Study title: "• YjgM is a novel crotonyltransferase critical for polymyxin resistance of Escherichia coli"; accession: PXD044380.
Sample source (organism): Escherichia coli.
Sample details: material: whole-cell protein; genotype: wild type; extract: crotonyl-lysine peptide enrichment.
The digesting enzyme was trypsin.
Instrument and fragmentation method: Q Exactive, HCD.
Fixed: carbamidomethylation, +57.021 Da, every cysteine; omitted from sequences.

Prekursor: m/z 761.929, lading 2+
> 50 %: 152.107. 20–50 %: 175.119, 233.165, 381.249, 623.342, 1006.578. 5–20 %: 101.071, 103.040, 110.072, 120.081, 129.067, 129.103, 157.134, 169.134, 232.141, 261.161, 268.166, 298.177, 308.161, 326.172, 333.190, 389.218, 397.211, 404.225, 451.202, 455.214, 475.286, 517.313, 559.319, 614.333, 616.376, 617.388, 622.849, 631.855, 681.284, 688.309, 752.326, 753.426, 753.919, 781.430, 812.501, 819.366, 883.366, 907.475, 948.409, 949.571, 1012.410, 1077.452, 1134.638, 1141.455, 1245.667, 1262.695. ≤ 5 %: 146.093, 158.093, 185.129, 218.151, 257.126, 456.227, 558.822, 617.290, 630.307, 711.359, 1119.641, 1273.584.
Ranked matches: {"FIQQGHK[+68.0262]VIATGR": "99%"}
Chemical formula: C69H111N21O18
Calculated mass: 1521.8416 Da
Intensity explained: 50%
Cleavages seen: 11 of 12
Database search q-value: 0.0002
Observed mass: 1521.843 Da
Order taken from the database: F1-I2
Peak annotations:
101.071: imm(Q)
110.072: imm(H)
120.081: imm(F)
157.134: internal IA-CO
158.093: y1-NH3
175.119: y1
185.129: internal IA
232.141: y2
233.165: a2
257.126: internal QQ
261.161: b2
333.190: y3
389.218: b3
404.225: y4
475.286: y8++
517.313: y5
558.822: y10-H2O++
559.319: y10-NH3++
616.376: y6
622.849: y11-H2O++
623.342: y11-NH3++
631.855: y11++
711.359: b6
753.426: prec-NH3++
812.501: y7
907.475: b7
949.571: y8
1006.578: y9
1119.641: b9
1134.638: y10
1245.667: y11-NH3
1262.695: y11